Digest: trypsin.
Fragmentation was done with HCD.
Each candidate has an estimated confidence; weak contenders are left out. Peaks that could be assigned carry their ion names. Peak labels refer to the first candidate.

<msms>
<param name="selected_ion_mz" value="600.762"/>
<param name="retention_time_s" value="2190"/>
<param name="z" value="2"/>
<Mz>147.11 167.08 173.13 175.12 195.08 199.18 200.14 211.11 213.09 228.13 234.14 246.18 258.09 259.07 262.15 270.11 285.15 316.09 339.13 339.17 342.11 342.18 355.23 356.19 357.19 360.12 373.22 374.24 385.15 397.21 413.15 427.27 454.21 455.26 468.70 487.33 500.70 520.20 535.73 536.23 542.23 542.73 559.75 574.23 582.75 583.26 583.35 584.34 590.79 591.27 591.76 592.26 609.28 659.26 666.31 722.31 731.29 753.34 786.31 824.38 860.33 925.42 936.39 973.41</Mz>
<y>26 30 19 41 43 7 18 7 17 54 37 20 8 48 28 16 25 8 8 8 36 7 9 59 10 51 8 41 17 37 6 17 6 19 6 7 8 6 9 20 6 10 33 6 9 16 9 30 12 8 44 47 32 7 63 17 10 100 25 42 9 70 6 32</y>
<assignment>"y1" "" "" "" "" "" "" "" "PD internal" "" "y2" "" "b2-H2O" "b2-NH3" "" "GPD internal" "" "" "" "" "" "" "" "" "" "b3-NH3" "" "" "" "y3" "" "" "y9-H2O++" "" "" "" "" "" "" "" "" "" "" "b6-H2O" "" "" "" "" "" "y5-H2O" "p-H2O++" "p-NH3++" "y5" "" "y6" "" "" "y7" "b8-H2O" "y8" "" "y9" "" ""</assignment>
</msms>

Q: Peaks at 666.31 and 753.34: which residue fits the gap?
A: The distance between the peaks is 87.03, which fits the residue mass of serine (S), 87.03.

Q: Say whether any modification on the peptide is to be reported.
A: The answer is yes: oxidation on M2.

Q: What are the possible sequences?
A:
* QM[+15.9949]TASGPDYSK [almost certain]